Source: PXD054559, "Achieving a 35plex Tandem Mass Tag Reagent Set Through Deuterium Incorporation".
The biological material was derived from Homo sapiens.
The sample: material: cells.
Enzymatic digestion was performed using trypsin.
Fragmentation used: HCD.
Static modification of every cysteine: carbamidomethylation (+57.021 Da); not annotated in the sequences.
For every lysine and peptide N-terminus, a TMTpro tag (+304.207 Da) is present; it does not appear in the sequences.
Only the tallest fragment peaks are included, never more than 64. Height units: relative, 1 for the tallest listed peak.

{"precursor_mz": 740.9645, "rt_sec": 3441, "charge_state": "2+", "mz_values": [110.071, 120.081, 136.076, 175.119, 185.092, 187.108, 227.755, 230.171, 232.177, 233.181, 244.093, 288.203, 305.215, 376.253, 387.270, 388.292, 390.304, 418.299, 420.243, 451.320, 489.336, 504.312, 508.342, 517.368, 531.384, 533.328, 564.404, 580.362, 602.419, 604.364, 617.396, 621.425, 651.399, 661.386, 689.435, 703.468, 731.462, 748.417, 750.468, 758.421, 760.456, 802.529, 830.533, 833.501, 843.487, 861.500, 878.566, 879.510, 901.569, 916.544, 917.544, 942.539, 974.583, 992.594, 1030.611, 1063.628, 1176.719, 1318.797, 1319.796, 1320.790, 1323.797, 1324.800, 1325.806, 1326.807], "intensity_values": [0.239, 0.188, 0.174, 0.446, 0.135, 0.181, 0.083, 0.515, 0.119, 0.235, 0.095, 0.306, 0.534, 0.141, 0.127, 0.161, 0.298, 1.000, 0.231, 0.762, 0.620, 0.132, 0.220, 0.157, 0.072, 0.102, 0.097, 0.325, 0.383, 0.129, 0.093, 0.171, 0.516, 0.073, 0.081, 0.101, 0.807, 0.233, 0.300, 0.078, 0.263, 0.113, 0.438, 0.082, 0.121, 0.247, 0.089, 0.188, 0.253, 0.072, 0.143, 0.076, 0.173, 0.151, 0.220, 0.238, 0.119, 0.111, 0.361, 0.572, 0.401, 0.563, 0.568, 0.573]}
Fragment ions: 451.32 is y1, 580.36 is y2, 651.40 is y3, 750.47 is y4, 879.51 is y5, 992.59 is y6, 1063.63 is y7, 418.30 is b1, 489.34 is b2, 602.42 is b3, 731.46 is b4, 830.53 is b5, 901.57 is b6, 1030.61 is b7, 861.50 is y5-H2O, 974.58 is y6-H2O, 390.30 is a1, 703.47 is a4, 305.22 is cleaved tag
First choice: LALEVAEK, 99%
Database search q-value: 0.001
From protein: Trafficking protein particle complex subunit 4 (TRAPPC4, Q9Y296)
Taxon: Homo sapiens
Measured neutral mass: 1479.914 Da
Order not shown by the fragments: none